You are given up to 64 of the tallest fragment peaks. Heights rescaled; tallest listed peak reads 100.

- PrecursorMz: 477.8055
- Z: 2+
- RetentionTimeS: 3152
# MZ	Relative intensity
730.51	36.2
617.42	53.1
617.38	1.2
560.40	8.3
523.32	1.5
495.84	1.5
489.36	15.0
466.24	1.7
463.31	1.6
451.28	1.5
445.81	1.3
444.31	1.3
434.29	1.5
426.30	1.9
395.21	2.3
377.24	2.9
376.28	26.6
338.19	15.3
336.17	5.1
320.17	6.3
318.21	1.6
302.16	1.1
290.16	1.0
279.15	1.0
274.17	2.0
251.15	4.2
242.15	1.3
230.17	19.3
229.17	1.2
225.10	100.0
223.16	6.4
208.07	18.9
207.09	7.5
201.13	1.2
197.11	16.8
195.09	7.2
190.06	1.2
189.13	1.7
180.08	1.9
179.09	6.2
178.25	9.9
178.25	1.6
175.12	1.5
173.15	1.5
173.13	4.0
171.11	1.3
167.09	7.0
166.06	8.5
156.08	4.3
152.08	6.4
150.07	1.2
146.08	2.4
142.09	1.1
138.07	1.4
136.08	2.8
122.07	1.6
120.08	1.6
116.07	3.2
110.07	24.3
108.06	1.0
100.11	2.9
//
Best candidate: SHLGALK[+229.1629] (confidence 99%)
Modified residues: a TMT 6/10/11-plex tag on K7
Theoretical neutral mass: 953.5861 Da
Bond coverage: 6 of 6
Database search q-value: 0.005
Protein match: Inner-membrane translocator (Dhaf_4924, B8G0I2)
Residues: 334-340
Taxon: Desulfitobacterium hafniense
Precursor neutral mass: 953.596 Da
Peaks accounted for:
| m/z | ion |
|---|---|
| 110.07 | H immonium |
| 171.11 | LG internal |
| 197.11 | a2 |
| 207.09 | b2-H2O |
| 223.16 | HL-CO internal |
| 225.10 | b2 |
| 230.17 | intact tag |
| 242.15 | LGA internal |
| 251.15 | HL internal |
| 320.17 | b3-H2O |
| 338.19 | b3 |
| 376.28 | y1 |
| 395.21 | b4 |
| 434.29 | y6++ |
| 466.24 | b5 |
| 489.36 | y2 |
| 560.40 | y3 |
| 617.42 | y4 |
| 730.51 | y5 |

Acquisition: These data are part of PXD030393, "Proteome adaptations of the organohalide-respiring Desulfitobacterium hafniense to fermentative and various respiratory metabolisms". The material is from Desulfitobacterium hafniense DCB-2. Conditions of this sample: strain: DCB-2; material: cells; extract: OFF-Gel peptide fraction; fraction: 10. The protease here was trypsin. Peptides were fragmented with HCD and the spectra were recorded on Orbitrap Fusion Lumos.